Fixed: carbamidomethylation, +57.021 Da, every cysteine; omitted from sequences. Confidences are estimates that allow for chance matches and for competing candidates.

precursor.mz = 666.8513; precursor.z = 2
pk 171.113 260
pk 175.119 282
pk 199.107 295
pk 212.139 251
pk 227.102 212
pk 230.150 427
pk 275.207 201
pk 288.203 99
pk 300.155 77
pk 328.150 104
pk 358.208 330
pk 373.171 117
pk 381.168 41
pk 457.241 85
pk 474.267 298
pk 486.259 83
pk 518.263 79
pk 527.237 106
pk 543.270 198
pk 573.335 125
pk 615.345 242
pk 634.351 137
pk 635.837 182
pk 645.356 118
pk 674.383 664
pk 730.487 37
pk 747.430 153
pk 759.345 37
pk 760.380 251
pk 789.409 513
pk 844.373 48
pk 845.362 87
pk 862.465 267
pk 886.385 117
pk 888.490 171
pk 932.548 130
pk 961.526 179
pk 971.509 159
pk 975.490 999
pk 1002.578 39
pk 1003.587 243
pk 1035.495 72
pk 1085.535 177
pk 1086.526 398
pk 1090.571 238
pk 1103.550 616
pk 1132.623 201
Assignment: TKQWDTVGLER [secure]
Modifications: none
Elemental formula: C58H93N17O19
Theoretical neutral mass: 1331.6834 Da
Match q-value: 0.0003
Species: Salmo salar
Observed mass: 1331.688 Da
Residues the ladder does not order: T1-K2, G8-E10
Assigned peaks: 175.119 (y1); 474.267 (y4); 573.335 (y5); 674.383 (y6); 789.409 (y7); 975.490 (y8); 1103.550 (y9); 230.150 (b2); 358.208 (b3); 457.241 (y4-17); 1085.535 (y9-18); 1086.526 (y9-17); 543.270 (y9-18^2); 212.139 (b2-18); 171.113 (internal GL); 300.155 (internal GLE)
Probably mixed in: DKEVDITIGSTR, 2+, precursor 667.35. Ions: 373.171 (b3); 634.351 (y6); 747.430 (y7); 862.465 (y8); 961.526 (y9); 971.509 (b9); 1090.571 (y10)

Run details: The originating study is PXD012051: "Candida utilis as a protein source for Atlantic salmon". Source species: Salmo salar. The sample: material: blood plasma. The digesting enzyme was trypsin. Instrument | Q Exactive.